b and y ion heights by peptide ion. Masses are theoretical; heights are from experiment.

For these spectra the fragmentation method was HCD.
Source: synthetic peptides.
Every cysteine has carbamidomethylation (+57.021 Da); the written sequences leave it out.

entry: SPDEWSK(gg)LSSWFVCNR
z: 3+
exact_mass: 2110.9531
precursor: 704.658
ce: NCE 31
peakList:
  175.119: 4  # y1
  185.092: 10  # b2
  274.634: 2  # y4 2+
  289.162: 5  # y2
  300.119: 13  # b3
  348.168: 4  # y5 2+
  429.162: 22  # b4
  441.208: 6  # y6 2+
  449.193: 37  # y3
  529.251: 3  # b8 2+
  548.261: 59  # y4
  572.767: 4  # b9 2+
  584.782: 2  # y9 2+
  615.241: 15  # b5
  695.329: 100  # y5
  702.273: 8  # b6
  705.851: 4  # y10 2+
  709.323: 2  # b11 2+
  749.367: 6  # y11 2+
  842.407: 7  # y12 2+
  881.409: 34  # y6
  906.928: 1  # y13 2+
  944.411: 7  # b7
  964.441: 3  # y14 2+
  968.441: 33  # y7
  969.428: 19  # b15 2+
  1055.473: 37  # y8
  1057.495: 14  # b8
  1144.527: 2  # b9
  1168.557: 10  # y9
  1231.559: 3  # b10

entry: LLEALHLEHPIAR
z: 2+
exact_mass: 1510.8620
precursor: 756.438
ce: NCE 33
peakList:
  175.119: 29  # y1
  227.175: 64  # b2
  246.156: 9  # y2
  339.203: 1  # b6 2+
  356.218: 39  # b3
  359.240: 3  # y3
  418.243: 3  # y7 2+
  427.255: 51  # b4
  456.293: 70  # y4
  486.772: 66  # y8 2+
  540.339: 11  # b5
  543.314: 17  # y9 2+
  577.322: 2  # b10 2+
  578.833: 24  # y10 2+
  593.352: 80  # y5
  633.864: 1  # b11 2+
  643.354: 28  # y11 2+
  677.398: 32  # b6
  699.896: 17  # y12 2+
  722.394: 73  # y6
  790.482: 14  # b7
  835.478: 86  # y7
  919.525: 15  # b8
  972.537: 100  # y8
  1056.584: 9  # b9
  1085.621: 21  # y9
  1156.659: 14  # y10
  1266.720: 2  # b11
  1285.701: 22  # y11
  1337.758: 2  # b12

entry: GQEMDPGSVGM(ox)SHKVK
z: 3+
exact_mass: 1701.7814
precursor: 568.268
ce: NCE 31
peakList:
  147.113: 13  # y1
  186.087: 25  # b2
  246.181: 6  # y2
  315.130: 10  # b3
  374.276: 3  # y3
  401.716: 2  # y7 2+
  494.766: 2  # y9 2+
  511.335: 2  # y4
  523.277: 6  # y10 2+
  571.803: 100  # y11 2+
  598.367: 3  # y5
  629.316: 10  # y12 2+
  694.837: 11  # y13 2+
  745.403: 2  # y6
  759.358: 21  # y14 2+
  802.424: 12  # y7
  901.492: 5  # y8
  988.524: 2  # y9
  1045.546: 4  # y10
  1142.599: 6  # y11

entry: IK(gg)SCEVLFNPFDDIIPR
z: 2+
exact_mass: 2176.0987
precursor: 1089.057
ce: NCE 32
peakList:
  175.119: 7  # y1
  272.172: 61  # y2
  356.229: 20  # b2
  385.256: 16  # y3
  443.261: 15  # b3
  498.340: 38  # y4
  603.292: 3  # b4
  613.367: 46  # y5
  728.394: 9  # y6
  732.334: 9  # b5
  831.403: 25  # b6
  875.462: 6  # y7
  944.487: 14  # b7
  972.515: 100  # y8
  1032.515: 5  # y16 2+
  1086.558: 67  # y9
  1091.555: 12  # b8
  1205.598: 7  # b9
  1233.626: 67  # y10
  1346.710: 64  # y11
  1445.779: 22  # y12
  1574.821: 10  # y13
  1734.852: 10  # y14
  1821.884: 34  # y15

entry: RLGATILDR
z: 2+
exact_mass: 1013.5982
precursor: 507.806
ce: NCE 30
peakList:
  175.119: 69  # y1
  290.146: 2  # y2
  499.299: 100  # b5
  516.314: 2  # y4
  612.383: 14  # b6
  617.362: 1  # y5
  725.467: 9  # b7
  745.420: 10  # y7
  840.494: 58  # b8
  858.504: 20  # y8

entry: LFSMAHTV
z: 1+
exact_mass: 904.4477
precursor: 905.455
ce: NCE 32
peakList:
  219.134: 7  # y2
  261.160: 17  # b2
  348.192: 34  # b3
  356.193: 100  # y3
  427.230: 18  # y4
  479.232: 5  # b4
  550.269: 14  # b5
  558.270: 11  # y5
  645.302: 17  # y6
  687.328: 58  # b6
  788.376: 40  # b7
  792.371: 5  # y7

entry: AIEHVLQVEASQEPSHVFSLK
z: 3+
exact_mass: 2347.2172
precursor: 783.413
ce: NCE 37
peakList:
  147.113: 32  # y1
  185.128: 12  # b2
  260.197: 14  # y2
  347.229: 19  # y3
  365.716: 6  # y6 2+
  396.224: 21  # b7 2+
  409.232: 4  # y7 2+
  445.758: 8  # b8 2+
  451.230: 63  # b4
  457.758: 19  # y8 2+
  494.297: 43  # y4
  510.280: 11  # b9 2+
  550.298: 93  # b5
  589.314: 6  # b11 2+
  593.366: 25  # y5
  663.382: 52  # b6
  730.425: 18  # y6
  791.441: 84  # b7
  817.457: 15  # y7
  890.509: 51  # b8
  914.509: 100  # y8
  1019.552: 26  # b9
  1043.552: 18  # y9
  1090.589: 11  # b10
  1171.611: 5  # y10
  1177.621: 6  # b11
  1258.643: 13  # y11
  1305.680: 3  # b12
  1329.680: 10  # y12
  1434.722: 2  # b13
  1458.722: 5  # y13
  1557.791: 3  # y14

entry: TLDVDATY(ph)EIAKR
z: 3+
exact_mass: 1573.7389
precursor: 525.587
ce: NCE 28
peakList:
  175.119: 6  # y1
  215.139: 29  # b2
  330.166: 19  # b3
  374.251: 8  # y3
  480.731: 11  # y7 2+
  516.250: 33  # y8 2+
  573.763: 60  # y9 2+
  616.378: 6  # y5
  623.297: 24  # y10 2+
  680.811: 100  # y11 2+
  737.353: 6  # y12 2+
  859.407: 9  # y6
  960.455: 21  # y7
  1146.519: 17  # y9

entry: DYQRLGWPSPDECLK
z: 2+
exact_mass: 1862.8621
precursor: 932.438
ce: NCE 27
peakList:
  549.270: 67  # y4
  761.350: 33  # y6
  874.925: 100  # y14 2+
  919.442: 100  # b7
  945.435: 100  # y8
  1103.527: 33  # b9
  1315.607: 33  # b11

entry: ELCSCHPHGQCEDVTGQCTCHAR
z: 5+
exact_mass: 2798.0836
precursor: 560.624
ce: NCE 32
peakList:
  175.119: 13  # y1
  243.134: 3  # b2
  246.156: 17  # y2
  272.126: 2  # y4 2+
  322.650: 2  # y5 2+
  330.473: 1  # y8 3+
  364.155: 8  # y9 3+
  383.215: 19  # y3
  394.147: 4  # b6 2+
  402.666: 22  # y6 2+
  403.165: 9  # b3
  466.695: 10  # y7 2+
  495.206: 64  # y8 2+
  543.246: 26  # y4
  545.729: 100  # y9 2+
  595.264: 23  # y10 2+
  603.743: 8  # b10 2+
  604.236: 3  # b15 3+
  644.293: 37  # y5
  652.777: 13  # y11 2+
  665.930: 3  # b17 3+
  683.758: 2  # b11 2+
  717.298: 3  # y12 2+
  748.279: 2  # b12 2+
  787.286: 6  # b6
  804.324: 59  # y6
  805.793: 21  # b13 2+
  806.299: 31  # b20 3+
  932.383: 6  # y7
  934.361: 1  # b16 2+
  989.404: 12  # y8
  1021.398: 1  # b8
  1090.452: 4  # y9

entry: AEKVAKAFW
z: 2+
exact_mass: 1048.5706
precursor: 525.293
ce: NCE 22
peakList:
  201.087: 19  # b2
  205.097: 40  # y1
  329.182: 12  # b3
  352.166: 15  # y2
  423.248: 23  # b8 2+
  425.253: 100  # y7 2+
  428.250: 30  # b4
  489.774: 15  # y8 2+
  499.287: 11  # b5
  551.298: 10  # y4
  622.335: 49  # y5
  627.382: 8  # b6
  698.420: 14  # b7
  721.403: 58  # y6
  845.488: 41  # b8
  849.498: 28  # y7